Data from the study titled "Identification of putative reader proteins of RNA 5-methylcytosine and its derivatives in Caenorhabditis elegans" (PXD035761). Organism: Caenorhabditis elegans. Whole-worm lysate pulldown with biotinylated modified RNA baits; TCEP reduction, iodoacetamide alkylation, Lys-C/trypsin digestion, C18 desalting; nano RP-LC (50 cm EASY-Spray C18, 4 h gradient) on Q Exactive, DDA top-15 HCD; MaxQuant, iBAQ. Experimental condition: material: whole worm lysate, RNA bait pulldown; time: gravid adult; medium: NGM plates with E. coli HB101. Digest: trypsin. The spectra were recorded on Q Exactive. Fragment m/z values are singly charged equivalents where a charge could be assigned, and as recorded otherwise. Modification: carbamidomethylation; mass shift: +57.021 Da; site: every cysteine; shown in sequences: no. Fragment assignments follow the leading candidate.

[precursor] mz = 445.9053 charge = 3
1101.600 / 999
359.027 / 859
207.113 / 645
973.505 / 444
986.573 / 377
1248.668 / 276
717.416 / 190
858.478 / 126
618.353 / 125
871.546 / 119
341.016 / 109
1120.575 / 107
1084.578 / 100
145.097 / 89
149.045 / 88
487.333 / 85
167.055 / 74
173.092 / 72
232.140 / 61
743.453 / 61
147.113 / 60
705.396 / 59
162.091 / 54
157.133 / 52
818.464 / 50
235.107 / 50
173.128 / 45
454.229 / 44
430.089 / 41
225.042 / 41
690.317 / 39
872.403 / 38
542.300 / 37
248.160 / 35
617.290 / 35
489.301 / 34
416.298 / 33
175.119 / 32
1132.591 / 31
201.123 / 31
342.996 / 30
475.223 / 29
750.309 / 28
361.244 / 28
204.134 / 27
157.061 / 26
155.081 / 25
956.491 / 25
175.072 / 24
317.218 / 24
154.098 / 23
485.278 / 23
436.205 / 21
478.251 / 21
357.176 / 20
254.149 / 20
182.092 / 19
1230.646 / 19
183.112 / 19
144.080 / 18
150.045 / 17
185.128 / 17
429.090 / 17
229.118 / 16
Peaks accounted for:
y9 1101.60
a2 207.11
y8 986.57
y10 1248.67
y7 871.55
y9-NH3 1084.58
y4 487.33
y1 147.11
internal AI-CO 157.13
b2 235.11
y9-H2O(2+) 542.30
y3 416.30
internal EV-CO 201.12
b6 750.31
y8-NH3(2+) 485.28
internal AI 185.13
internal EV 229.12
Sequence: SFN(deam)DREVAIRK [99%]
Formula: C57H94N18O19
Mass error: -0.1 ppm
Explained intensity: 46%
Taxon: Caenorhabditis elegans
Neutral mass: 1334.694 Da
Residues the ladder does not order: R5-E6, I9-R10